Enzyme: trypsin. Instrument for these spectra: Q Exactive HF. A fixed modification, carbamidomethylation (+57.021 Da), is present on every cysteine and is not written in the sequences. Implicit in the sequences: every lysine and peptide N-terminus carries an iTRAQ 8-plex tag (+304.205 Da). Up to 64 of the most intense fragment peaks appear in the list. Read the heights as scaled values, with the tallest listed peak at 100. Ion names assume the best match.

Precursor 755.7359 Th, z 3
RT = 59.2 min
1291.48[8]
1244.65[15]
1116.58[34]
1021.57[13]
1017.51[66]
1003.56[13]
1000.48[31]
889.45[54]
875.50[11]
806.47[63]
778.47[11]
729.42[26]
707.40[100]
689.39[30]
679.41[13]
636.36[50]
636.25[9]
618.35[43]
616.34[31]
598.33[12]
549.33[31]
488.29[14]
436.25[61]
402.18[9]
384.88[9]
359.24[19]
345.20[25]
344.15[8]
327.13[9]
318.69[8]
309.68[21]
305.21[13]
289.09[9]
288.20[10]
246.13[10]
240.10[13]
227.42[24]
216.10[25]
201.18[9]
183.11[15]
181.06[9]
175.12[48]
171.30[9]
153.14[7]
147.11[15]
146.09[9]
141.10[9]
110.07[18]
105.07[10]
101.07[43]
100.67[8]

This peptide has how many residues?
A total of 17 residues.

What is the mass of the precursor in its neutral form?
Mass (neutral) 2264.186 Da, computed as (m/z − 1.00728) × 3.

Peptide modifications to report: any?
No modifications to list.

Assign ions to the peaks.
ion	m/z
y1	175.12
y2	288.20
y3	359.24
y4	488.29
y5	616.34
y6	729.42
y7	889.45
y8	1017.51
y9	1116.58
y10	1244.65
b1	436.25
b2	549.33
b3	636.36
b4	707.40
b5	806.47
b7	1021.57
y5-18	598.33
y8-17	1000.48
b3-18	618.35
b4-18	689.39
b6-18	875.50
b7-18	1003.56
a4	679.41
internal SQ	216.10
internal SQQ	344.15
internal QCI	402.18
Imm-Q	101.07

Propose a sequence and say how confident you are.
1) MLSAVSQQVQCIQEALR: 99%

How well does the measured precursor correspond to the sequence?
Theory gives m/z 755.7381; the error is then -2.9 ppm.

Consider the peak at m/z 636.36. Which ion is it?
At m/z 636.36: b3, corresponding to the first 3 residues (MLS), charge 1+.